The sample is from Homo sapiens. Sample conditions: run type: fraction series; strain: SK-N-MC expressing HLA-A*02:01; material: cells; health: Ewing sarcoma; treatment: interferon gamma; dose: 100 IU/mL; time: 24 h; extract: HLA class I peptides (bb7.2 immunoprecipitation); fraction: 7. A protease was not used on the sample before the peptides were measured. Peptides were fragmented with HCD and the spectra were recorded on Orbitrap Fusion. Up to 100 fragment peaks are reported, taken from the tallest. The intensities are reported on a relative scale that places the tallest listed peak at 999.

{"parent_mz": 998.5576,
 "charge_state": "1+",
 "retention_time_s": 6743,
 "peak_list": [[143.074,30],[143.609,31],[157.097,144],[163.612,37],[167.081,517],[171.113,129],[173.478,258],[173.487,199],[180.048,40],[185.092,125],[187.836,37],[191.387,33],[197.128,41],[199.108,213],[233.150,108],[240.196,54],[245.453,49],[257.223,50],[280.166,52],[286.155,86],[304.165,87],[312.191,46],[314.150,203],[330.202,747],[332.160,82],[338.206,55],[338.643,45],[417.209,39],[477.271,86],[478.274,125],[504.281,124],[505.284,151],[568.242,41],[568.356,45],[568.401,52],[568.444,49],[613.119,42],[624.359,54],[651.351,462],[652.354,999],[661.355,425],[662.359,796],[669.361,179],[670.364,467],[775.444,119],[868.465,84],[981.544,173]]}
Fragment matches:
233.150,y2
330.202,y3
477.271,y4
661.355,y6
338.206,b3
669.361,b6
312.191,y3-H2O
504.281,b5-H2O
651.351,b6-H2O
197.128,a2
314.150,internal PSF-H2O
332.160,internal PSF
Leading candidate: [Gln->pyro-Glu]-QLLPSFPTL, probability 99%
Formula: C49H75N9O13 | Calculated mass: 997.5484 Da | Precursor neutral mass: 997.550 Da | Stretches of unproven order: Q1-L3, P4-S5, T8-L9